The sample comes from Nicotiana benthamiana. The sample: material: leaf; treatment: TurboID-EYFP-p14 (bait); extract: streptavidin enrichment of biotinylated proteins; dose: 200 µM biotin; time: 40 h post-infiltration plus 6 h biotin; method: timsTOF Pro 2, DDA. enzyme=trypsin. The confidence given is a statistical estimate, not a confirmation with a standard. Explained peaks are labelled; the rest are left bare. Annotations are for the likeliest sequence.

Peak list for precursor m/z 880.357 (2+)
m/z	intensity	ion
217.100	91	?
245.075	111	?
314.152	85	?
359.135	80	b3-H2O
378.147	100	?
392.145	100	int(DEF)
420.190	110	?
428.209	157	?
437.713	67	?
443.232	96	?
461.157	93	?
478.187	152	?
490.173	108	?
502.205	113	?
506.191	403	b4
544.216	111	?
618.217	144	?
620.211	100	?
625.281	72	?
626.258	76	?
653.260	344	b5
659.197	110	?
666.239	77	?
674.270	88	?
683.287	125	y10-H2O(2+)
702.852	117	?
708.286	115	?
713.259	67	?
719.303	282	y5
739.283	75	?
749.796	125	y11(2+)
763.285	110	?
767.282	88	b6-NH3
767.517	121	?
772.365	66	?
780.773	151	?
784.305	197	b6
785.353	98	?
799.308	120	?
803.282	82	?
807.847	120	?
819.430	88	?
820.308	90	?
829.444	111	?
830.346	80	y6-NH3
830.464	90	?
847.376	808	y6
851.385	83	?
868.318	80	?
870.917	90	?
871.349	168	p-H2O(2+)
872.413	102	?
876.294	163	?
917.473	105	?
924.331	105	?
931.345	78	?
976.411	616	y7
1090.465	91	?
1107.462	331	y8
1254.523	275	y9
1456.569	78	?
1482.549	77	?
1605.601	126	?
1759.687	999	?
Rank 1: FNDEFMEQYEDHR, 0.99
Modified residues: none
Bonds covered: 6 of 12
Measured neutral mass: 1758.699 Da